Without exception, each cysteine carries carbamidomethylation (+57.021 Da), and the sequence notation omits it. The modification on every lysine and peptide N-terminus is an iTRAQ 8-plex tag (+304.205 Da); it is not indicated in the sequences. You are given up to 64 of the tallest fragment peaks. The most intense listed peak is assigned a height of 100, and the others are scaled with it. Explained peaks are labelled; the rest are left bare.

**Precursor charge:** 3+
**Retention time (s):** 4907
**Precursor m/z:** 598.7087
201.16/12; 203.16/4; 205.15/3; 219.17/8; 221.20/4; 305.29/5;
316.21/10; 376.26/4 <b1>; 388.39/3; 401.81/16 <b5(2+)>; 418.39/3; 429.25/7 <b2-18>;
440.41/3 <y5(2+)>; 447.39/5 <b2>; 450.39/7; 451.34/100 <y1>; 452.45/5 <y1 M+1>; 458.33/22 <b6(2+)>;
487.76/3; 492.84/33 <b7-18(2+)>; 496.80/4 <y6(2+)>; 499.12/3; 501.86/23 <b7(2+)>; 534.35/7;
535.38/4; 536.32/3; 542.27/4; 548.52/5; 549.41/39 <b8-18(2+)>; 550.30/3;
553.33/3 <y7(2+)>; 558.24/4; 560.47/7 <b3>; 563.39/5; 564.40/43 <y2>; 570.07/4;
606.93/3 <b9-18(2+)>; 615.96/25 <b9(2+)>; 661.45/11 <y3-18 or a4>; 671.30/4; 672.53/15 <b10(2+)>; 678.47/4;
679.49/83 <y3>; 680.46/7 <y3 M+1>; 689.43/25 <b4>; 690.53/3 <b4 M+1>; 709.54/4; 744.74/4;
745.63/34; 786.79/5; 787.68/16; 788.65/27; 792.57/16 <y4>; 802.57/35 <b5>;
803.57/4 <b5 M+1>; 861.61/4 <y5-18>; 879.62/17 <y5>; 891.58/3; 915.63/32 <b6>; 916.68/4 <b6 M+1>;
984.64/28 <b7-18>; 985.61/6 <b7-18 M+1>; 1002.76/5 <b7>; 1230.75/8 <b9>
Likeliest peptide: AALELLSLDLK - near certain, 99%
PTMs: only the fixed ones | Formula: C68[13C]14H144N18[15N]2O23 | Calculated monoisotopic mass: 1793.1124 Da | Precursor mass error: -4.5 ppm | Explained intensity: 76% | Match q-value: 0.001 | Measured neutral mass: 1793.104 Da | Residues the ladder does not order: none

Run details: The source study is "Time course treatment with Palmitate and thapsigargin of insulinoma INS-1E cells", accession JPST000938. Sample source (organism): Rattus rattus. Sample conditions: material: INS-1E insulinoma cells; strain: INS-1E. Digested with trypsin. Instrument: LTQ Orbitrap Velos (fragmentation by CID). Fragments were measured at unit resolution, so match them within 0.5 m/z.